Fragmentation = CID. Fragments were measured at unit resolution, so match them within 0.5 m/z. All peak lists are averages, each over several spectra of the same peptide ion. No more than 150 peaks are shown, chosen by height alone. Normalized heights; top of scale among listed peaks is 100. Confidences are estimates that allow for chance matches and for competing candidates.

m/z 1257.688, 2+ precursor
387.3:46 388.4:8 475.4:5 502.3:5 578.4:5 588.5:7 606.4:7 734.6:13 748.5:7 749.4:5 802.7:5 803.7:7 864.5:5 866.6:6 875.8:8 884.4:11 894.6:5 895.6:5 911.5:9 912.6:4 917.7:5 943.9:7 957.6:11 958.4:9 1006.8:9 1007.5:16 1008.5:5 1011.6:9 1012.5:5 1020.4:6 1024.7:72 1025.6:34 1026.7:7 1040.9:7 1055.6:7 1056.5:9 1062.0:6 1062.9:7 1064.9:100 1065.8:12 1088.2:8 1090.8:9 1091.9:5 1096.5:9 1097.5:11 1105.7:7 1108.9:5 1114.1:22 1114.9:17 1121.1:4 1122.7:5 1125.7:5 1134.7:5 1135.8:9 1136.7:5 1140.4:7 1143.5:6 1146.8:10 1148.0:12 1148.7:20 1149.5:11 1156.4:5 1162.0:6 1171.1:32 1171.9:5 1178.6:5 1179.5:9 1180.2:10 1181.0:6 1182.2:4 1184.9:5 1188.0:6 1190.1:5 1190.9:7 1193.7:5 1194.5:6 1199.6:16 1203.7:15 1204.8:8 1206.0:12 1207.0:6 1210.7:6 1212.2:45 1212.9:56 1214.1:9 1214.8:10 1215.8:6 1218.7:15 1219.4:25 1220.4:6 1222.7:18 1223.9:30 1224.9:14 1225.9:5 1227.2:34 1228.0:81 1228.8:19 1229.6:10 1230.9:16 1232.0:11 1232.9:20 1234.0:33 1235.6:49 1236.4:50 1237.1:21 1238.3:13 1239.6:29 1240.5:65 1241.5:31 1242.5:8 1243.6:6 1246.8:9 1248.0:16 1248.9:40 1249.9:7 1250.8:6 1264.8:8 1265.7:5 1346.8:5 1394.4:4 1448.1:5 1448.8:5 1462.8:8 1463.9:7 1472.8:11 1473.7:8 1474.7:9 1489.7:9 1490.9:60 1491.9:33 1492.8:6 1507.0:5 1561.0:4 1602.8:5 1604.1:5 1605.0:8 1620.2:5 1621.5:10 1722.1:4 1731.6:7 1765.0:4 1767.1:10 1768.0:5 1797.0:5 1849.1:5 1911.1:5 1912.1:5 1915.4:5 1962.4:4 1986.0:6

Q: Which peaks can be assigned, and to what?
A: b15²⁺ at 1064.9, y8 at 1024.7, b10 at 1490.9, y3 at 387.3, precursor-H2O²⁺ at 1248.9, y8 iso1 at 1025.6, b10 iso1 at 1491.9, b17²⁺ at 1171.1, b6 at 1007.5, b4 at 734.6, b10-H2O at 1472.8, b13²⁺ at 957.6, b12 at 1767.1, y7 at 911.5, b8-H2O at 1246.8, y16²⁺ at 1011.6, y9-H2O at 1135.8, b7-H2O at 1090.8, y3 iso1 at 388.4, b8 at 1264.8, b3 at 606.4, y6 at 748.5, b3-H2O at 588.5, a5 at 866.6, b6 iso1 at 1008.5, b12 iso1 at 1768.0, b7-H2O iso1 at 1091.9, b2-H2O at 475.4, b8 iso1 at 1265.7, y4 at 502.3, a3 at 578.4, y7 iso1 at 912.6

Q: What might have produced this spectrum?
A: [iTRAQ8plex]-STIQC[Carbamidomethyl]LTRPELYFVDVLR (prob. 0.99)

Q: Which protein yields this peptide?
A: Annexin D1 (ANN1, Q9SYT0), residues 235 to 252.

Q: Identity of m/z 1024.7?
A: mz=1024.7; ion=y8; description=the last 8 residues (LYFVDVLR), charge 1+

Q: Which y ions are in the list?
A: y3, y4, y6, y7, y8 and y16.